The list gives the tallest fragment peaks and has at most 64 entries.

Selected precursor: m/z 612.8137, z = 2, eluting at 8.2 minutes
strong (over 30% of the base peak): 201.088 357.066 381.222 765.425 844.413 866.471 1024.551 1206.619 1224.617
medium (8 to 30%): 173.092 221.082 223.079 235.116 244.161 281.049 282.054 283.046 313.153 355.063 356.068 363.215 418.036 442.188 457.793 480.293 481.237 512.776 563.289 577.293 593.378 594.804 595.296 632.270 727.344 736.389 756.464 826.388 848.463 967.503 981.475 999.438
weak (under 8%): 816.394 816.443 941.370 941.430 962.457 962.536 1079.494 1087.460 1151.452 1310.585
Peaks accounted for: {"y3+ +PHK": 381.222, "y4+ +V": 480.293, "y5+ +L": 593.378, "y7+ +GD": 765.425, "y8+ +T": 866.471, "y9+ +T": 967.503, "y10+ +G": 1024.551, "y10++": 512.776, "y11++ +E": 577.293, "b2+ +AE": 201.088, "b9+": 844.413, "y3-H2O+": 363.215, "y8-H2O+": 848.463, "b5-H2O+": 442.188, "b9-H2O+": 826.388, "a2+": 173.092, "precursor+": 1224.617}
Rank 1: AEGTTGDLVPHK
Match confidence: high
Elemental formula: C52H85N15O19
Monoisotopic mass: 1223.6146 Da
Bonds covered: 8 of 11
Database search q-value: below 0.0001
Neutral mass: 1223.613 Da
Order taken from the database: G6-D7, P10-K12

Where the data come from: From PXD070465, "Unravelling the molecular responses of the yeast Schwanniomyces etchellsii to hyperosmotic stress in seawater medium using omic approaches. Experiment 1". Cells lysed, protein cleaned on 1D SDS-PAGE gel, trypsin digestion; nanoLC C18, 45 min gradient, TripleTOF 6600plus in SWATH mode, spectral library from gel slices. Experimental condition: organism: Schwanniomyces etchellsii; strain: CECT 11406; material: yeast cells. The proteins underwent trypsin digestion. Data acquired on TripleTOF 6600+.